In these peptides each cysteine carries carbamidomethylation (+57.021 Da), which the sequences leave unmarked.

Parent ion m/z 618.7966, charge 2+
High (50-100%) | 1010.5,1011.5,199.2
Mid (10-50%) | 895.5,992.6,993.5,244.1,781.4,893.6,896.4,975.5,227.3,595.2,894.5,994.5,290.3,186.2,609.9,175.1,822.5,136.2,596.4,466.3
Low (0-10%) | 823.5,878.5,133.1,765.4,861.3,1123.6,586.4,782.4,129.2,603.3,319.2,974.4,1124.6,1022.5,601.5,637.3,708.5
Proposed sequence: LIDNGEEFSGR [near certain, 99%]
Modified residues: none
Error: +0.3 ppm
Matched intensity: 56%
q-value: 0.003
Protein match: Cytochrome P450 2C8 (CYP2C8, P10632)
Peak labels: 1010.5 -> y(9), 1011.5 -> y(9) M+1, 199.2 -> a(2), 895.5 -> y(8), 781.4 -> y(7), 896.4 -> y(8) M+1, 227.3 -> b(2), 595.2 -> y(5), 609.9 -> parent-H2O²⁺, 175.1 -> y(1), 466.3 -> y(4), 1123.6 -> y(10), 782.4 -> y(7) M+1, 319.2 -> y(3)

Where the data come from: The sample derives from Homo sapiens. The digesting enzyme was trypsin. Fragmentation: HCD; instrument: Orbitrap Fusion. Expect fragment mass errors of up to 0.5 m/z.